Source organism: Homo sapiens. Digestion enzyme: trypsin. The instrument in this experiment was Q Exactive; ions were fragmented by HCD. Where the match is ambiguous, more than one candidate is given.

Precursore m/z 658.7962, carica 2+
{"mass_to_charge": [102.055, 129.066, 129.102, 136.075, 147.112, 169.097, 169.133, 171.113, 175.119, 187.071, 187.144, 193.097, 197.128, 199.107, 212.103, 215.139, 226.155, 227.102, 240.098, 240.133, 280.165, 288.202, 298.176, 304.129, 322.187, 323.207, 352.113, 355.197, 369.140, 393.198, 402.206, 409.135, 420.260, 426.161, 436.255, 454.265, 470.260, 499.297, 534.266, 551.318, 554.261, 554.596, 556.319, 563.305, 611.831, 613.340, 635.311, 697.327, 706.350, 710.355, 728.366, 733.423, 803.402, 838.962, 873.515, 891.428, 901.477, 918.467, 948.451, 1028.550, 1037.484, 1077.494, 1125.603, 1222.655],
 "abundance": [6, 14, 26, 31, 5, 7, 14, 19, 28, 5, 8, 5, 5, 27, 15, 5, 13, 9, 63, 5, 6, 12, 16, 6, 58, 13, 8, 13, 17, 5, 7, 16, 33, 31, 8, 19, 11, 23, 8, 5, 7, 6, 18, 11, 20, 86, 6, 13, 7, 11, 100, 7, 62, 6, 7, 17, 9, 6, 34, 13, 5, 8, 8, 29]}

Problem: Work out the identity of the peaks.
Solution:
728.37,y7
613.34,y6
240.10,b2
948.45,y9
426.16,b4
136.08,Imm-Y
175.12,y1
499.30,y4
556.32,y5
891.43,y8
369.14,b3
409.14,b4-NH3
212.10,a2
288.20,y2
710.36,y7-H2O
352.11,b3-NH3
1077.49,y10
102.06,Imm-E
187.07,internal EG

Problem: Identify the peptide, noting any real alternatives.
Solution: (-17.03)-QQEGYDGGPNLR
Conf.: very high, 99%
Alternatives: none close

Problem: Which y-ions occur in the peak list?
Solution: y1, y2, y4, y5, y6, y7, y8, y9 and y10.

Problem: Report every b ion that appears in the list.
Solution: b2, b3 and b4.

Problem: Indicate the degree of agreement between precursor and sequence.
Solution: Theoretical m/z 658.7969; mass error -1.1 ppm.

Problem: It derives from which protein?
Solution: Leiomodin-2 (LMOD2, Q6P5Q4), residues 365 to 376.